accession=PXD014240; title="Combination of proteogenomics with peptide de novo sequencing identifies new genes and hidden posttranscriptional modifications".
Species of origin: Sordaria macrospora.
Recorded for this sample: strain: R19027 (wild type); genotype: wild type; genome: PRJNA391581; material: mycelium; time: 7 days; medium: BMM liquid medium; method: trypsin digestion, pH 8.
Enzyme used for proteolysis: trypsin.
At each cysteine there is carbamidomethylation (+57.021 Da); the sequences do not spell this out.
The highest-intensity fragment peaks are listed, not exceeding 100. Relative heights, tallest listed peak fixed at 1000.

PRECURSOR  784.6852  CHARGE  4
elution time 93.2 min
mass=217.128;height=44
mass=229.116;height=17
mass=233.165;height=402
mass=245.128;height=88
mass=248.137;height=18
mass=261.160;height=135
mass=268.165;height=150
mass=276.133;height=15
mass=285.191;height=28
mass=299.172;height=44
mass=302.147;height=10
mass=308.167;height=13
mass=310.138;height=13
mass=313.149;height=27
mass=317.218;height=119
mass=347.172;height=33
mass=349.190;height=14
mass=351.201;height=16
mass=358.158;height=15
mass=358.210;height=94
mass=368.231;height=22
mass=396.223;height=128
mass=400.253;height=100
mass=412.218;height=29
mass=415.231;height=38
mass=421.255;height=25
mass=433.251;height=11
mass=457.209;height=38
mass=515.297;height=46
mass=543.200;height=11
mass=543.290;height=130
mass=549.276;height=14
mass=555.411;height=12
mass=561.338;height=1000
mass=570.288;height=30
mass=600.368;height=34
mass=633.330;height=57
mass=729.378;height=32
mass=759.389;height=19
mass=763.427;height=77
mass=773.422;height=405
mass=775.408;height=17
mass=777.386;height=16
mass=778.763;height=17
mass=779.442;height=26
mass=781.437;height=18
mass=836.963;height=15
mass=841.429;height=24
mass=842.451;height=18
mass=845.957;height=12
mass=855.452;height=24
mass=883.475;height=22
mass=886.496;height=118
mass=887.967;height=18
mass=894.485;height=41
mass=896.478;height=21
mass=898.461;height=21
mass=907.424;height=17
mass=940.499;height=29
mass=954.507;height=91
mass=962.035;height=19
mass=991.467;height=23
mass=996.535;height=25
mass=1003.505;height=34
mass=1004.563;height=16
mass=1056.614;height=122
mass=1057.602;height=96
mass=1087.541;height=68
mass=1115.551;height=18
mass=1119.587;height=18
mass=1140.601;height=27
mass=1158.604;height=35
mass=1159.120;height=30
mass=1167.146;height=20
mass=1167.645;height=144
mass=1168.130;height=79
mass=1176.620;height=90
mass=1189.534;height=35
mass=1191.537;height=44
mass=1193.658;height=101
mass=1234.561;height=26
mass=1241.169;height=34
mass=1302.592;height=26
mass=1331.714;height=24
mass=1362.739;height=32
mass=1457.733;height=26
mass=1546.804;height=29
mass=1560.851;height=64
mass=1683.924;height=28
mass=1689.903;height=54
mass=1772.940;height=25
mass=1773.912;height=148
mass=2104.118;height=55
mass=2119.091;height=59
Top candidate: FLPVAQFPTNVHLDLLHHGLIPDPFIGK - 90%
Molecular formula: C151H227N37O36
Precursor mass error: +1.5 ppm
Bonds covered: 9 of 27
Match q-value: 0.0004
From protein: Beta-mannosidase B (SMACR_01576, A0A8S8ZWR7)
Location: 25-52
Protein's organism: Sordaria macrospora
Fragment annotation:
- 229.116: int(LD)
- 233.165: a2
- 245.128: int(FP)
- 248.137: int(QF-CO)
- 261.160: b2
- 268.165: int(PVA)
- 276.133: int(QF)
- 299.172: int(VAQ)
- 310.138: int(PDP)
- 313.149: int(PTN)
- 317.218: y3
- 347.172: int(AQF)
- 358.210: b3
- 396.223: int(PVAQ)
- 412.218: int(PTNV)
- 415.231: int(PFIG)
- 421.255: int(HGLI)
- 457.209: int(PDPF)
- 543.290: int(PVAQF)
- 549.276: int(PTNVH)
- 561.338: y5
- 570.288: int(PDPFI)
- 773.422: y7
- 883.475: b8-NH3
- 886.496: y8
- 894.485: b16-H2O^2
- 940.499: b25^3
- 1056.614: y10
- 1167.146: y21^2
- 1176.620: y11-NH3
- 1193.658: y11
- 1331.714: y24-NH3^2
- 2119.091: b19-H2O